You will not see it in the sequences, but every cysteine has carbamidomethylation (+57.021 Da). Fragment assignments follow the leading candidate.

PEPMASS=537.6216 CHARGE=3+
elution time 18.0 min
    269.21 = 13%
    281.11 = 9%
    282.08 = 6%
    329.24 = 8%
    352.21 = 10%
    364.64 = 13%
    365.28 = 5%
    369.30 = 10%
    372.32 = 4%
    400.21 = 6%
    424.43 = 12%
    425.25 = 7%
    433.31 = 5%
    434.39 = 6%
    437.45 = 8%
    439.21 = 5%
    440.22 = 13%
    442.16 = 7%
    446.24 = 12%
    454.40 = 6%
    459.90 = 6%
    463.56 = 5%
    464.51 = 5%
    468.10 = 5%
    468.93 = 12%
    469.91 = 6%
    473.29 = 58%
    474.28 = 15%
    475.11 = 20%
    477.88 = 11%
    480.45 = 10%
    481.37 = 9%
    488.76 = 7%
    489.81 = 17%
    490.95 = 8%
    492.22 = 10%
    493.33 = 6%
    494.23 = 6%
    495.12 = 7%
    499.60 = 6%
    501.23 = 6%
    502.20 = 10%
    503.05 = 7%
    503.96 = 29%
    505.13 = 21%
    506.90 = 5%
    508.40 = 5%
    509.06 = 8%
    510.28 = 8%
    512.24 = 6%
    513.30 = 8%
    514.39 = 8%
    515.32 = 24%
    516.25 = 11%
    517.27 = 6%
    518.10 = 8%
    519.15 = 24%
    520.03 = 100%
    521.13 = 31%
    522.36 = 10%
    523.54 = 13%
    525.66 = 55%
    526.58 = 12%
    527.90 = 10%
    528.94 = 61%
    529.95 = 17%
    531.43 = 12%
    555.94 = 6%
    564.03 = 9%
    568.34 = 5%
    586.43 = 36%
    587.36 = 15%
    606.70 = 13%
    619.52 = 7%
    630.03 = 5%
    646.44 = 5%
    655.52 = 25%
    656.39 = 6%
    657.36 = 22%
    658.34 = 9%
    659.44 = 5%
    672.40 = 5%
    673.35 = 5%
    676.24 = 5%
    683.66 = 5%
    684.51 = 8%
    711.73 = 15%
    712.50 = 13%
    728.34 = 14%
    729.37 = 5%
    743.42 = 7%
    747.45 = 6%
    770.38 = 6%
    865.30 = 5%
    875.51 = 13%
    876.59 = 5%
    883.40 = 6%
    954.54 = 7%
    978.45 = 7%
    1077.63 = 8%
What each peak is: 400.21 (y3), 515.32 (y4), 586.43 (y5), 657.36 (y6), 728.34 (y7), 364.64 (y7^2+), 655.52 (y12^2+), 437.45 (y12^3+), 475.11 (y13^3+), 439.21 (b4), 770.38 (b7), 883.40 (b8), 954.54 (b9), 477.88 (b9^2+), 513.30 (b10^2+), 606.70 (b12^2+), 684.51 (b13^2+), 568.34 (y5-18), 516.25 (y4 iso1), 587.36 (y5 iso1), 658.34 (y6 iso1), 729.37 (y7 iso1)
What it could be: {"STLHTETLAAADRPK": 0.99}
Modifications: none | Molecular formula: C68H115N21O24 | Precursor mass error: +0.4 ppm | Intensity explained: 23% | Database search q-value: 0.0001 | Measured neutral mass: 1609.843 Da | Residues whose order the peaks leave open: S1-T2, T5-T7, P14-K15

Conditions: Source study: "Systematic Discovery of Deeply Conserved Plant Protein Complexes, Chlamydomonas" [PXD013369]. The sample is from Chlamydomonas reinhardtii. Conditions of this sample: run type: fraction series; material: whole cells; fraction: 50. Cleaved with trypsin. Fragmentation was done with CID. Fragment m/z values are accurate only to about 0.5.